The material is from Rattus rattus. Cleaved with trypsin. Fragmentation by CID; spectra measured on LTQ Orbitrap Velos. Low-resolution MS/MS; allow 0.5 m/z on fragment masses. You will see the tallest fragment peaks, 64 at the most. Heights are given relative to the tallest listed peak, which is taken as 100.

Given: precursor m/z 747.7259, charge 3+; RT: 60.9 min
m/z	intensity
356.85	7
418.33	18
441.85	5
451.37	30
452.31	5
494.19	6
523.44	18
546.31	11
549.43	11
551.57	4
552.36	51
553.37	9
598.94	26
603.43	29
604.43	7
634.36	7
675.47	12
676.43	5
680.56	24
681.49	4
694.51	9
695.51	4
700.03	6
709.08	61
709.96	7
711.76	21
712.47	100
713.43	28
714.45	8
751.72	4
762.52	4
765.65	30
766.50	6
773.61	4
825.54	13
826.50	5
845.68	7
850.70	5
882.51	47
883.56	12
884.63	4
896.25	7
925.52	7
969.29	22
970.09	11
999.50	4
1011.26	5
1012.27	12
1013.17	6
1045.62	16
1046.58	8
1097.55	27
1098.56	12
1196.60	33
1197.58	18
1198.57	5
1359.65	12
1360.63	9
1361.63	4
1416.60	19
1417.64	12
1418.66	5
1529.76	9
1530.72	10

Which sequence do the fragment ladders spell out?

The neutral mass calculated from the precursor m/z 747.7259 and charge 3+ is 2240.156 Da.

From the C-terminus, the y series, with water plus one proton (19.018) as its origin:
y1 451.37: +432.35 = K(+304.21)
y2 552.36: +100.99 = T
y3 712.47: +160.11 = C(+57.02)
y4 825.54: +113.07 = L/I
y5 882.51: +56.97 = G
y6 1045.62: +163.11 = Y
Last y ion to MH+: 1195.54 = a gap (residues unknown)

b ladder (N-terminus first), start = proton (1.007):
b1 418.33: +417.32 = L/I with the terminal +304.21
b2 546.31: +127.98 = Q
b3 675.47: +129.16 = E
b4 762.52: +87.05 = S
b5 925.52: +163.00 = Y
b7 1097.55: +172.03 = a gap consistent with A + T, or D + G
b8 1196.60: +99.05 = V
b9 1359.65: +163.05 = Y
b10 1416.60: +56.95 = G
b11 1529.76: +113.16 = L/I
Between the last b ion and the whole peptide (MH+ - H2O): 693.39 = a gap (residues unknown)

From these steps alone: (itraq8)-LQESY<gap 172.03>VYGLC(cam)TK(itraq8). Any L could be I.

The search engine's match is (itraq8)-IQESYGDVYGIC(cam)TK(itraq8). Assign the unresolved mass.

172.03: GD, 172.048 by calculation
The whole peptide comes to 2240.161 Da, against 2240.156 measured.

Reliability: 99%
Peaks accounted for:
712.47  y(3)
709.08  b(10)++
552.36  y(2)
882.51  y(5)
1196.60  b(8)
451.37  y(1)
765.65  b(11)++
713.43  y(3) M+1
1097.55  b(7)
598.94  b(8)++
680.56  b(9)++
1416.60  b(10)
1197.58  b(8) M+1
418.33  b(1)
523.44  y(6)++
1045.62  y(6)
825.54  y(4)
1417.64  b(10) M+1
675.47  b(3)
1098.56  b(7) M+1
883.56  y(5) M+1
1359.65  b(9)
546.31  b(2)
549.43  b(7)++
1530.72  b(11) M+1
1529.76  b(11)
694.51  y(3)-H2O
1360.63  b(9) M+1
553.37  y(2) M+1
1046.58  y(6) M+1
845.68  b(12)++
925.52  b(5)
896.25  b(13)++
356.85  y(3)++
700.03  b(10)-H2O++
452.31  y(1) M+1
676.43  b(3) M+1
441.85  y(5)++
826.50  y(4) M+1
762.52  b(4)
695.51  y(3)-H2O M+1